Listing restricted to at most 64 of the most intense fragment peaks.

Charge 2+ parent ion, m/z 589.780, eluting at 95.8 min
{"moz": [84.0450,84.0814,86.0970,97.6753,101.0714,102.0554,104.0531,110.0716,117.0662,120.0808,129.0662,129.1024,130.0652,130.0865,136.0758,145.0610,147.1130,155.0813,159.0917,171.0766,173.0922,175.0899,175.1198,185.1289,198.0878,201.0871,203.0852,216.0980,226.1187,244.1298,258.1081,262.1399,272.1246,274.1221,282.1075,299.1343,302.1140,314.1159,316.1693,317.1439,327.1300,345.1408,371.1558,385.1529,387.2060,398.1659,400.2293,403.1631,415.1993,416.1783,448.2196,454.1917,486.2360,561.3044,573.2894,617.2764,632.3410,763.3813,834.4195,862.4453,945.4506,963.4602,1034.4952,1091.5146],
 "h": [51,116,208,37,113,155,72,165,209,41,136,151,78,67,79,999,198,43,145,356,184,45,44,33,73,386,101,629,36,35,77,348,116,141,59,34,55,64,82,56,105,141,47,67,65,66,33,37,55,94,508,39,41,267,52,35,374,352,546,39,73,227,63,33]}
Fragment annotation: 145.0610 [b(2)]; 216.0980 [b(3)]; 834.4195 [y(7)]; 448.2196 [y(3)]; 201.0871 [int. AE]; 632.3410 [y(5)]; 763.3813 [y(6)]; 262.1399 [y(2)]; 561.3044 [y(4)]; 963.4602 [y(8)]; 117.0662 [a(2)]; 86.0970 [imm L/I]; 147.1130 [y(1)]; 173.0922 [int. AE-CO]; 102.0554 [imm E]; 129.1024 [y(1)-H2O]; 159.0917 [imm W]; 274.1221 [int. AMA]; 345.1408 [b(4)]; 129.0662 [int. GA]; 84.0814 [imm K-NH3]; 272.1246 [int. AEA]; 101.0714 [int. GA-CO]; 327.1300 [b(4)-H2O]; 203.0852 [int. AM]; 416.1783 [b(5)]; 316.1693 [int. MAL]; 258.1081 [int. GAE]; 945.4506 [y(8)-H2O]; 198.0878 [b(3)-H2O]; 104.0531 [imm M]; 130.0865 [y(1)-NH3]; 398.1659 [b(5)-H2O]; 387.2060 [int. AMAL]; 1034.4952 [y(9)]; 317.1439 [a(4)]; 302.1140 [int. WD]; 415.1993 [int. LWD]; 84.0450 [imm E-H2O]; 175.0899 [int. AM-CO]; 486.2360 [int. ALWD]; 403.1631 [int. AEAM]; 244.1298 [y(2)-H2O]; 185.1289 [int. AL]; 1091.5146 [y(10)]
ID: SGAEAMALWDK [99%]
PTMs: none
Molecular formula: C51H79N13O17S
Calculated mass: 1177.5438 Da
Intensity explained: 86%
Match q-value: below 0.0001
Species: Leishmania tarentolae
Stretches of unproven order: none

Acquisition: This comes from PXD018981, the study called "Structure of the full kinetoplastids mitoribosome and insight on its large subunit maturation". Organisms in this study: Leishmania tarentolae and Trypanosoma cruzi cruzi. Digested with trypsin. Instrument: Q Exactive (fragmentation by HCD).